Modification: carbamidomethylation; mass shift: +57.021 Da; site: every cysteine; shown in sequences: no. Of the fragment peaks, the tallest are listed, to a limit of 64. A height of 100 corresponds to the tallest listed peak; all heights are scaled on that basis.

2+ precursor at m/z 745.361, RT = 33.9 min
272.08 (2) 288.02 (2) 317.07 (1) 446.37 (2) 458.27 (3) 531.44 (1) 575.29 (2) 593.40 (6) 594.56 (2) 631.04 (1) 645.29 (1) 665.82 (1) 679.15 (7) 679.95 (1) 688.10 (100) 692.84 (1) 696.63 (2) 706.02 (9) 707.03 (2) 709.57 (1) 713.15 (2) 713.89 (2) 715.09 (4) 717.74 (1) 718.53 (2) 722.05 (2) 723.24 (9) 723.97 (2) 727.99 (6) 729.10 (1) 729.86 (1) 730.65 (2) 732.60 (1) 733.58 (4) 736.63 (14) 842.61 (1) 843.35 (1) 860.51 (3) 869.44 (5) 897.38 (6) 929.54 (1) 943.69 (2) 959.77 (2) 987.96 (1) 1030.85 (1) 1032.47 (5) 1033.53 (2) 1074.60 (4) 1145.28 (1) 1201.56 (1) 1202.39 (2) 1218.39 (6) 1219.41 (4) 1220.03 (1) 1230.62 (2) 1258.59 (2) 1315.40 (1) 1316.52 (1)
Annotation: 446.37 = y4 | 458.27 = b4 | 688.10 = y11^2 | 736.63 = precursor-H2O^2 | 897.38 = b7 | 1032.47 = y8 | 1033.53 = y8+i | 1218.39 = y10 | 1219.41 = y10+i
Proposed sequence: DRGEYFEFTLGR, probability 0.99
PTMs: none
Matched intensity: 55%
Bond coverage: 5 of 11
From protein: peptidylprolyl isomerase (Tb10.61.0180, Q387Q5)
Residues: 75-86
Organism: Trypanosoma brucei
Order not fixed by the main ion series: G3-E4, Y5-E7, T9-R12

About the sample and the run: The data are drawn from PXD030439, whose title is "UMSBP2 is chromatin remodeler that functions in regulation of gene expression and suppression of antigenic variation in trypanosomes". The specimen is from Trypanosoma brucei. Experimental condition: material: cell lysate; treatment: affinity pull-down with TbUMSBP2 bait; extract: high-salt eluate, SDS-PAGE gel band, tryptic digest. Protease: trypsin. Instrument: LTQ Orbitrap; fragmentation: CID. Fragment masses are of low resolution, good to about 0.5 m/z.